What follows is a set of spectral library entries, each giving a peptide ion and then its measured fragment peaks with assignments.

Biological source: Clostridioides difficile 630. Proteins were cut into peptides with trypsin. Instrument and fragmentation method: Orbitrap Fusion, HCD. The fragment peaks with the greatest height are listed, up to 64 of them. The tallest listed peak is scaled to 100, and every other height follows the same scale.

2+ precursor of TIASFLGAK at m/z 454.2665
{147.113, 6} "y(1)"
{147.124, 1}
{157.133, 2}
{158.524, 1}
{169.133, 5}
{171.113, 1} "internal LG"
{173.432, 16}
{173.451, 6}
{175.119, 3}
{187.144, 100} "a(2)"
{197.128, 2} "b(2)-18"
{197.366, 1}
{200.138, 1} "y(2)-18"
{207.113, 2} "internal SF-28"
{211.181, 2}
{215.139, 11} "b(2)"
{218.150, 4} "y(2)"
{233.166, 2}
{235.108, 2} "internal SF"
{240.134, 1}
{242.152, 2} "internal LGA"
{244.165, 3}
{257.163, 1} "y(3)-18"
{275.172, 18} "y(3)"
{279.099, 3}
{286.376, 1}
{287.136, 2}
{288.135, 12} "internal ASF-18"
{306.146, 4} "internal ASF"
{314.150, 2}
{315.091, 2}
{318.181, 2} "internal FLG"
{318.888, 1}
{345.161, 2}
{387.201, 2}
{388.255, 12} "y(4)"
{391.234, 2}
{405.210, 1}
{448.255, 2}
{458.241, 3}
{476.251, 3}
{529.280, 2}
{535.325, 5} "y(5)"
{561.299, 2}
{622.359, 9} "y(6)"
{675.385, 3} "y(7)-18"
{688.583, 1}
{693.394, 29} "y(7)"
{709.371, 3}
Probability: 0.99

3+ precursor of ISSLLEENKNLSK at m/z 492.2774
{147.112, 15} "y(1)"
{155.118, 9}
{158.093, 7}
{166.061, 9}
{173.129, 60} "a(2)"
{173.423, 9}
{173.438, 100}
{175.119, 26}
{179.045, 13}
{196.108, 20}
{197.056, 25}
{199.180, 17}
{201.124, 39} "b(2)"
{207.124, 8}
{215.140, 13}
{223.155, 10}
{225.122, 10}
{234.122, 14}
{234.145, 23} "y(2)"
{240.134, 8}
{243.134, 8}
{251.150, 31}
{268.956, 7}
{270.145, 43} "b(3)-18"
{288.156, 19} "b(3)"
{325.150, 10}
{361.122, 8}
{363.199, 19}
{364.232, 11}
{387.734, 60}
{409.194, 11}
{436.222, 9}
{461.274, 22} "y(4)"
{469.235, 15}
{469.728, 9}
{472.244, 9} "y(8)-18^2+"
{476.283, 42}
{487.258, 10}
{524.014, 8}
{528.296, 25}
{537.795, 22} "y(9)^2+"
{557.299, 14}
{567.815, 22}
{570.376, 15}
{571.376, 23}
{576.822, 77}
{589.367, 11} "y(5)"
{621.298, 10}
{652.285, 10}
{670.386, 26}
{686.361, 11}
{703.408, 9} "y(6)"
{728.362, 11}
{742.367, 9}
{774.452, 9}
{815.429, 14} "y(7)-17"
{832.451, 18} "y(7)"
{943.483, 15} "y(8)-18"
{961.494, 52} "y(8)"
{1074.584, 25} "y(9)"
Probability: 0.99

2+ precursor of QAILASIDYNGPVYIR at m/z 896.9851
{144.180, 4}
{146.291, 4}
{152.163, 4}
{154.096, 9}
{155.081, 11} "internal GP"
{172.107, 19} "a(2)"
{173.434, 100}
{173.453, 15}
{174.171, 5}
{175.119, 24} "y(1)"
{182.092, 28} "b(2)-18"
{183.076, 8} "b(2)-17"
{185.128, 8} "internal AI"
{199.180, 7} "internal IL-28"
{200.103, 59} "b(2)"
{204.135, 7}
{224.103, 6}
{227.174, 7} "internal IL"
{241.818, 5}
{242.114, 10}
{254.150, 7} "internal GPV"
{268.165, 8}
{271.140, 9}
{285.192, 7} "a(3)"
{288.204, 6} "y(2)"
{295.176, 26} "b(3)-18"
{296.160, 19} "b(3)-17"
{298.212, 9} "internal AIL"
{313.187, 82} "b(3)"
{371.155, 15}
{381.249, 14}
{384.223, 10}
{408.260, 8} "b(4)-18"
{409.243, 19} "b(4)-17"
{434.240, 7} "y(3)-17"
{451.266, 8} "y(3)"
{484.244, 7}
{529.299, 15}
{647.387, 9} "y(5)"
{704.411, 72} "y(6)"
{818.451, 13} "y(7)"
{819.445, 16}
{981.518, 46} "y(8)"
{982.507, 47}
{1079.529, 8} "y(9)-17"
{1096.537, 35} "y(9)"
{1209.631, 20} "y(10)"
{1210.615, 21}
{1211.640, 7}
{1296.660, 49} "y(11)"
{1297.658, 55} "y(11) M+1"
{1350.669, 6} "y(12)-17"
{1367.700, 36} "y(12)"
{1368.690, 49}
{1480.771, 26} "y(13)"
{1481.771, 38} "y(13) M+1"
{1593.878, 9} "y(14)"
{1695.812, 6}
Probability: 0.99

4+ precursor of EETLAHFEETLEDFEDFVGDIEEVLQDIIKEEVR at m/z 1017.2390
{173.427, 20}
{173.446, 48}
{175.118, 13} "y(1)"
{187.144, 11} "internal TL-28"
{215.138, 14} "internal TL"
{231.097, 11} "a(2)"
{235.108, 35} "internal DF-28"
{243.133, 18} "internal LE"
{245.076, 16} "internal ED"
{259.090, 21} "b(2)"
{263.102, 26} "internal DF"
{274.188, 32} "y(2)"
{277.119, 16} "internal FE"
{358.161, 16} "internal LED"
{374.134, 13} "internal EDF-18"
{392.145, 43} "internal EDF"
{403.230, 15} "y(3)"
{415.184, 12} "internal GDIE"
{507.172, 11} "internal DFED"
{532.272, 22} "y(4)"
{544.230, 20}
{576.252, 11}
{585.257, 14} "b(10)-18^2+"
{643.298, 18}
{660.369, 40} "y(5)"
{681.321, 18} "b(6)"
{736.406, 13}
{772.846, 11} "b(13)^2+"
{773.469, 24}
{800.415, 13}
{800.937, 15}
{810.382, 15} "b(7)-18"
{828.391, 21} "b(7)"
{856.976, 14} "y(14)^2+"
{886.538, 29} "y(7)"
{939.426, 15} "b(8)-18"
{943.000, 69} "y(16)^2+"
{943.501, 100} "y(16)^2+ M+1"
{957.428, 22} "b(8)"
{992.539, 38} "y(17)^2+"
{1001.577, 41} "y(8)"
{1002.561, 18}
{1066.063, 12} "y(18)^2+"
{1066.562, 21} "y(18)^2+ M+1"
{1068.458, 16} "b(9)-18"
{1086.473, 29} "b(9)"
{1123.574, 16} "y(19)^2+"
{1129.625, 50} "y(9)"
{1151.509, 18}
{1169.510, 38} "b(10)-18"
{1187.516, 31} "b(10)"
{1188.540, 27}
{1189.101, 12}
{1242.705, 65} "y(10)"
{1282.595, 23} "b(11)-18"
{1300.608, 14} "b(11)"
{1319.648, 11}
{1341.782, 21} "y(11)"
{1429.648, 19} "b(12)"
{1470.830, 22} "y(12)"
{1544.680, 25} "b(13)"
{1599.858, 27} "y(13)"
{1885.007, 11} "y(16)"
{1885.978, 11}
Probability: 0.99